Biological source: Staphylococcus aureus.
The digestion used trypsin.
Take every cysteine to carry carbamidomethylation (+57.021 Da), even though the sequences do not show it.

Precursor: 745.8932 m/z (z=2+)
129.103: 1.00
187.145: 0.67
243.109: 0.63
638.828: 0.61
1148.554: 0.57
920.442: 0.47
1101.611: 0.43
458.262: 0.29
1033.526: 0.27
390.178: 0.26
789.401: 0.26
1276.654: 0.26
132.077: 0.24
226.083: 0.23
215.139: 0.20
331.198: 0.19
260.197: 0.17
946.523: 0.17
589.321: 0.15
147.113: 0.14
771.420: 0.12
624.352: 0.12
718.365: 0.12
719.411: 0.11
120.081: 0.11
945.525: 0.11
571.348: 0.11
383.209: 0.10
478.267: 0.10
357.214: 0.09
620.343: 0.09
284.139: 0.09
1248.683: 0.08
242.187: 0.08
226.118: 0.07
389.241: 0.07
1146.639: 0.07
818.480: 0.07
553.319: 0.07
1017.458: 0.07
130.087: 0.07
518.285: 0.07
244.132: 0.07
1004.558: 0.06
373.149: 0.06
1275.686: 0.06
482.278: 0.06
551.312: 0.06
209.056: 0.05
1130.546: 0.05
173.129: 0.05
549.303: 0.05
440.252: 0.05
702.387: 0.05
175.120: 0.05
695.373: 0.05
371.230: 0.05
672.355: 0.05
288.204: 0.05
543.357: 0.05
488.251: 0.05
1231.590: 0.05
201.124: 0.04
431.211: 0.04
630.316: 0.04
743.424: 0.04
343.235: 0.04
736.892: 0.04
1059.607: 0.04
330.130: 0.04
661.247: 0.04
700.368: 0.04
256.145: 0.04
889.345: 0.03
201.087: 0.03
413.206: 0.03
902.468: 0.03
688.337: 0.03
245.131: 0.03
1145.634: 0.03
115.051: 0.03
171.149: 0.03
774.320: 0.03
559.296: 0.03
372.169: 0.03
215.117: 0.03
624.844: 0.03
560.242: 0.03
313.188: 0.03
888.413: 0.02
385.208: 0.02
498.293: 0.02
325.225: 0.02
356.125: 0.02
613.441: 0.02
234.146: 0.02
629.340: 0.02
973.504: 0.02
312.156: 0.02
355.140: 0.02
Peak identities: 147.11 (y(1) +K), 260.20 (y(2) +L), 389.24 (y(3) +E), 518.29 (y(4) +E), 589.32 (y(5) +A), 718.37 (y(6) +E), 789.40 (y(7) +A), 920.44 (y(8) +M), 1033.53 (y(9) +I), 1148.55 (y(10) +D), 1276.65 (y(11) +K), 638.83 (y(11)(2+)), 695.37 (y(12)(2+) +L), 215.14 (b(2) +TL), 343.24 (b(3) +K), 458.26 (b(4) +D), 571.35 (b(5) +I), 702.39 (b(6) +M), 902.47 (b(8) +AE), 973.50 (b(9) +A), 1231.59 (b(11) +EE), 129.10 (y(1)-18), 130.09 (y(1)-17), 242.19 (y(2)-18), 371.23 (y(3)-18), 1130.55 (y(10)-18), 630.32 (y(11)-17(2+)), 325.23 (b(3)-18), 440.25 (b(4)-18), 187.15 (a(2)), 736.89 (parent-18(2+)), 201.09 (int AE), 244.13 (int KD), 245.13 (int IM), 330.13 (int EAE), 357.21 (int LKD)
What it could be:
1) TLKDIMAEAEELK [0.99]
Modifications: none
Elemental formula: C64H111N15O23S
Monoisotopic mass: 1489.7698 Da
Precursor mass error: +1.4 ppm
Matched intensity: 55%
Backbone bonds with an ion: 12 of 12
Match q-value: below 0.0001
Protein: L-lactate dehydrogenase 1 (ldh1, P65255)
Protein positions: 305-317
Protein's organism: Staphylococcus aureus
Observed mass: 1489.772 Da